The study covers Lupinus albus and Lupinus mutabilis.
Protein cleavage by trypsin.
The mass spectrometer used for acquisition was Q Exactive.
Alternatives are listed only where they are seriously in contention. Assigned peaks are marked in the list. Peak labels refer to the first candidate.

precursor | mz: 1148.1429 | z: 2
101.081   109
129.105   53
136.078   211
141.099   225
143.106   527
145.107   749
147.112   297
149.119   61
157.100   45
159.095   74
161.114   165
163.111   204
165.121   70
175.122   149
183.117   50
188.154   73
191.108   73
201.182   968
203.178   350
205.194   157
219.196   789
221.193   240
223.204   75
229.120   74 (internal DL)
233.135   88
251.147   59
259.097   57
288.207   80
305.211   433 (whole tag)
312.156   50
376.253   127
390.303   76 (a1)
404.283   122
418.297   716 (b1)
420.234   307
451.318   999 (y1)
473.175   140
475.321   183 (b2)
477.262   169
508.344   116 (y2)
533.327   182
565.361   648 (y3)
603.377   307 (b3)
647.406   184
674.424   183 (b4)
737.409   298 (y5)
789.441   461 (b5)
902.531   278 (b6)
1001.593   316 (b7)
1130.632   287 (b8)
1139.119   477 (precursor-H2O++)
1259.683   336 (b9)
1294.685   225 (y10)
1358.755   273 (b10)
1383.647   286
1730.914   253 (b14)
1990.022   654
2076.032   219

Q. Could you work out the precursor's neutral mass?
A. 2294.271 Da, which is the difference m/z − 1.00728 multiplied by 2.

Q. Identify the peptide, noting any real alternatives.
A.
1) (itraq8)-LGQADLVEEVSLGDGGK(itraq8): highly likely, 90%

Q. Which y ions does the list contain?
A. y1, y2, y3, y5 and y10.

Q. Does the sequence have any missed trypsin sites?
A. None were missed.

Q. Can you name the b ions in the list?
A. b1, b2, b3, b4, b5, b6, b7, b8, b9, b10 and b14.

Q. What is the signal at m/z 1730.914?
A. Peak at m/z 1730.914, assigned b14: the first 14 residues (LGQADLVEEVSLGD), charge 1+.